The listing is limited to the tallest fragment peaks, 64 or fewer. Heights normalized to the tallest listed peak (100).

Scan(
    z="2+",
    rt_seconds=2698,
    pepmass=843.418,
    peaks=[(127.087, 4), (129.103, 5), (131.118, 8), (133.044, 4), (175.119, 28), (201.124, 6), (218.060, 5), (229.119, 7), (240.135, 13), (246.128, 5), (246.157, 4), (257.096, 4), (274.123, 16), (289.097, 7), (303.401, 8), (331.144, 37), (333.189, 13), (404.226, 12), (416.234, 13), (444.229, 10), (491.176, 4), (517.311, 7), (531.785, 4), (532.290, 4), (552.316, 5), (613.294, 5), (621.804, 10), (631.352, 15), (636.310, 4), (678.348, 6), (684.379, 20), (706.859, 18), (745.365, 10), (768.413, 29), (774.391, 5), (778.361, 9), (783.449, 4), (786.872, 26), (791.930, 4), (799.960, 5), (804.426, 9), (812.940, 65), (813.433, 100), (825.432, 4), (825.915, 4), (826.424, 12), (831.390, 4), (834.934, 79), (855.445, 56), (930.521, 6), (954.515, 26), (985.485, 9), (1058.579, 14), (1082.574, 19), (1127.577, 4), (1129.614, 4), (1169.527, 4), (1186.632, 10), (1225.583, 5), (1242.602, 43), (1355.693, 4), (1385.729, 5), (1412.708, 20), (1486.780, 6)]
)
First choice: IC[Carbamidomethyl]GIC[Carbamidomethyl]QVSHNLASAR
Confidence: 0.99
Modifications: carbamidomethylation on C2 and carbamidomethylation on C5
Share of listed intensity explained: 51%
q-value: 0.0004
Residues whose order the peaks leave open: none
Labelled peaks: 175.119 (y1) | 246.157 (y2) | 333.189 (y3) | 404.226 (y4) | 517.311 (y5) | 631.352 (y6) | 768.413 (y7) | 855.445 (y8) | 954.515 (y9) | 1082.574 (y10) | 1242.602 (y11) | 621.804 (y11++) | 1355.693 (y12) | 678.348 (y12++) | 1412.708 (y13) | 706.859 (y13++) | 786.872 (y14++) | 274.123 (b2) | 331.144 (b3) | 444.229 (b4) | 831.390 (b7) | 1169.527 (b10) | 1225.583 (y11-NH3) | 613.294 (y11-NH3++) | 778.361 (y14-NH3++) | 246.128 (a2) | 416.234 (a4) | 218.060 (internal-C[Carbamidomethyl]G) | 289.097 (internal-C[Carbamidomethyl]Q) | 491.176 (internal-C[Carbamidomethyl]GIC[Carbamidomethyl]) | 133.044 (imm. C(cam))

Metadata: Sample origin: Methanococcus maripaludis. The study asks which genes and proteins of the methanogenic archaeon Methanococcus maripaludis respond to selenium supply. Five replicate cultures grown with selenite (culture 0) were serially passaged eight times in selenium-free medium (cultures 1 to 8), and the proteome and transcriptome of selenium-adequate and selenium-depleted cells were compared. Selenium sources and putative transporter mutants were further tested with a reporter strain. Sample details: strain: JJ (DSM 2067); genome: CP026606; material: cells; medium: McSe medium. For digestion, trypsin was used. The measurements used Q Exactive as the mass spectrometer and HCD for fragmentation.